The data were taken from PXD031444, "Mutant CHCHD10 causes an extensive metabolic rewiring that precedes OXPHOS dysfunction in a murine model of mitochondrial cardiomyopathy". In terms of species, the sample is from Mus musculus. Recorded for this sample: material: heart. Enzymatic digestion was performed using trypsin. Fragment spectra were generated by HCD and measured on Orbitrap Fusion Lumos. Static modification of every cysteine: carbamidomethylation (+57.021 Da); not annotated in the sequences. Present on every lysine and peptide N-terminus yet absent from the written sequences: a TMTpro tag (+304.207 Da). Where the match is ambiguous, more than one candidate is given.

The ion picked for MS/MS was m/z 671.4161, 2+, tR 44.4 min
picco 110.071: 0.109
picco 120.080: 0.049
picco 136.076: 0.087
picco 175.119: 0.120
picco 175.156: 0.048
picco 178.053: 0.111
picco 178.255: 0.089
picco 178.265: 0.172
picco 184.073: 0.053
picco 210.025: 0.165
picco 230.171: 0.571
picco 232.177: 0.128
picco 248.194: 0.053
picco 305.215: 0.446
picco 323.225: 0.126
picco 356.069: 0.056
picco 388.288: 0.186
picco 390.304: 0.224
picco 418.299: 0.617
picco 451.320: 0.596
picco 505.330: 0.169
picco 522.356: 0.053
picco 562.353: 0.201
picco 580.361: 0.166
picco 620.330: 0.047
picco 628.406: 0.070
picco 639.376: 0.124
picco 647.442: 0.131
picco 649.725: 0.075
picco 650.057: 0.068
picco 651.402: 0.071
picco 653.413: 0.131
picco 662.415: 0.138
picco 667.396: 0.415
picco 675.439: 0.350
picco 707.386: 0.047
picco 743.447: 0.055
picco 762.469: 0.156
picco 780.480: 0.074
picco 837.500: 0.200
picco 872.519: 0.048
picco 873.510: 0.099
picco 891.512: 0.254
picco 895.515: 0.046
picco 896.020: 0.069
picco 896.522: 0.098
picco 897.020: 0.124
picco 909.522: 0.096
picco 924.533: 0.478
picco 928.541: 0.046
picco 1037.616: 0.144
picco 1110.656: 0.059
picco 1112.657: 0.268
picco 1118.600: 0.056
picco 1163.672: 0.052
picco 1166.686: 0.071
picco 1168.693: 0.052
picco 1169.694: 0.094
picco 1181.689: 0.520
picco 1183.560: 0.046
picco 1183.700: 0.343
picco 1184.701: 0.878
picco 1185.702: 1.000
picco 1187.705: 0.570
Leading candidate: LSGISEK - 0.90; or ISGLSEK - 0.10
PTMs: only the fixed ones | Theoretical neutral mass: 1340.8161 Da | Bonds covered: 6 of 6 | Precursor neutral mass: 1340.818 Da | Order not shown by the fragments: none
Peak assignments for the first candidate:
picco 110.071: 0.109 ?
picco 120.080: 0.049 ?
picco 136.076: 0.087 ?
picco 175.119: 0.120 ?
picco 175.156: 0.048 ?
picco 178.053: 0.111 ?
picco 178.255: 0.089 ?
picco 178.265: 0.172 ?
picco 184.073: 0.053 ?
picco 210.025: 0.165 ?
picco 230.171: 0.571 ?
picco 232.177: 0.128 ?
picco 248.194: 0.053 ?
picco 305.215: 0.446 whole tag
picco 323.225: 0.126 ?
picco 356.069: 0.056 ?
picco 388.288: 0.186 ?
picco 390.304: 0.224 a1
picco 418.299: 0.617 b1
picco 451.320: 0.596 y1
picco 505.330: 0.169 b2
picco 522.356: 0.053 ?
picco 562.353: 0.201 b3
picco 580.361: 0.166 y2
picco 620.330: 0.047 ?
picco 628.406: 0.070 ?
picco 639.376: 0.124 ?
picco 647.442: 0.131 a4
picco 649.725: 0.075 ?
picco 650.057: 0.068 ?
picco 651.402: 0.071 ?
picco 653.413: 0.131 ?
picco 662.415: 0.138 p-H2O++
picco 667.396: 0.415 y3
picco 675.439: 0.350 b4
picco 707.386: 0.047 ?
picco 743.447: 0.055 ?
picco 762.469: 0.156 b5
picco 780.480: 0.074 y4
picco 837.500: 0.200 y5
picco 872.519: 0.048 ?
picco 873.510: 0.099 b6-H2O
picco 891.512: 0.254 b6
picco 895.515: 0.046 ?
picco 896.020: 0.069 ?
picco 896.522: 0.098 ?
picco 897.020: 0.124 ?
picco 909.522: 0.096 ?
picco 924.533: 0.478 y6
picco 928.541: 0.046 ?
picco 1037.616: 0.144 ?
picco 1110.656: 0.059 ?
picco 1112.657: 0.268 ?
picco 1118.600: 0.056 ?
picco 1163.672: 0.052 ?
picco 1166.686: 0.071 ?
picco 1168.693: 0.052 ?
picco 1169.694: 0.094 ?
picco 1181.689: 0.520 ?
picco 1183.560: 0.046 ?
picco 1183.700: 0.343 ?
picco 1184.701: 0.878 ?
picco 1185.702: 1.000 ?
picco 1187.705: 0.570 ?